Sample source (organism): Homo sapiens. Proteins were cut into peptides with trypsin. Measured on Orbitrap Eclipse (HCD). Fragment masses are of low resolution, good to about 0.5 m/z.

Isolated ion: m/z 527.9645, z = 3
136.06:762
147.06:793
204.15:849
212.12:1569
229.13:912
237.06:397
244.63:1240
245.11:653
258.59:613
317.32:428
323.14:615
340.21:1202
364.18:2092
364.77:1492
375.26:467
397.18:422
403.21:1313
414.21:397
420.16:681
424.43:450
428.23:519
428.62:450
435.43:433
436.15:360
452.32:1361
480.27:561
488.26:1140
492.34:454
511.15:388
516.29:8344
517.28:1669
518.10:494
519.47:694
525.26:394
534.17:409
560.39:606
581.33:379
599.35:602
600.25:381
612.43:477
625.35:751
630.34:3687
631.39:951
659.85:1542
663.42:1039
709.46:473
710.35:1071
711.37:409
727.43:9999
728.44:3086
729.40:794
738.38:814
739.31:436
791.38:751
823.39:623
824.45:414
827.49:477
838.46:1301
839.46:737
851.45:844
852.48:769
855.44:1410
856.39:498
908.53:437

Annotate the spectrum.
147.06 y_1
364.18 y_7(2+) or b_6(2+)
375.26 a_3
403.21 b_3
420.16 y_4
488.26 a_4
516.29 b_4
517.28 b_4 isotope
612.43 y_6-18
630.34 y_6
631.39 y_6 isotope
727.43 y_7 or b_6
838.46 y_8-17 or b_7-17
855.44 y_8 or b_7

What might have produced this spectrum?
- RM[Oxidation]VIPNQPPLTATK - 99%

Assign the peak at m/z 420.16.
m/z 420.16 is labelled y_4, which refers to the last 4 residues (TATK), charge 1+.